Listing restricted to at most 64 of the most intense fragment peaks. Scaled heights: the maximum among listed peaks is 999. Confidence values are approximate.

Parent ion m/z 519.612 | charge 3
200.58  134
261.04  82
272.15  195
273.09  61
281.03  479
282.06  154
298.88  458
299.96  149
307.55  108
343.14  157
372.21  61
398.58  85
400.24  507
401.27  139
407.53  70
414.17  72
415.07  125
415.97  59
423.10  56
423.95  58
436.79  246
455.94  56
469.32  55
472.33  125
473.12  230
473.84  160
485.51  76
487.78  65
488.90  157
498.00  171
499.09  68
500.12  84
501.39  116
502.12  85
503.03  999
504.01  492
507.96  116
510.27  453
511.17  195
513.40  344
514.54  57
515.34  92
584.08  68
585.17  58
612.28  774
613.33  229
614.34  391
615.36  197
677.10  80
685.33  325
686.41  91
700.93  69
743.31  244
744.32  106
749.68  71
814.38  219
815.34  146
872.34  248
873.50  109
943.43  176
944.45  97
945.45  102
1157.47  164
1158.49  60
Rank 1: RGAEVVMEAVDKPR (near certain)
PTMs: none; Formula: C65H113N21O21S; Calculated monoisotopic mass: 1555.8141 Da; Intensity explained: 48%; Cleavages seen: 9 of 13; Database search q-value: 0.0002; Protein's organism: Ceratopteris richardii; Order not shown by the fragments: G2-E4, P13-R14
Marked peaks: 200.58 = y3^2 | 272.15 = y2 | 372.21 = b7^2 | 400.24 = y3 | 401.27 = y3 13C | 407.53 = y7^2 | 414.17 = b4 | 436.79 = b8^2 | 472.33 = b9^2 | 473.12 = y8^2 | 515.34 = y4 | 612.28 = b6 | 613.33 = b6 13C | 614.34 = y5 | 615.36 = y5 13C | 685.33 = y6 | 686.41 = y6 13C | 700.93 = y13^2 | 743.31 = b7 | 744.32 = b7 13C | 814.38 = y7 | 815.34 = y7 13C | 872.34 = b8 | 873.50 = b8 13C | 943.43 = b9 | 944.45 = b9 13C | 945.45 = y8 | 1157.47 = b11 | 1158.49 = b11 13C

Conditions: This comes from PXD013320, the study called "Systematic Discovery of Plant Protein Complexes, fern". Source organism: Ceratopteris richardii. Sample details: run type: fraction series; material: frond extract; extract: native extract, size exclusion chromatography. Proteolysis was carried out with trypsin. Measurements were performed with Orbitrap Fusion as the instrument. MS2 resolution: low (0.5 m/z tolerance).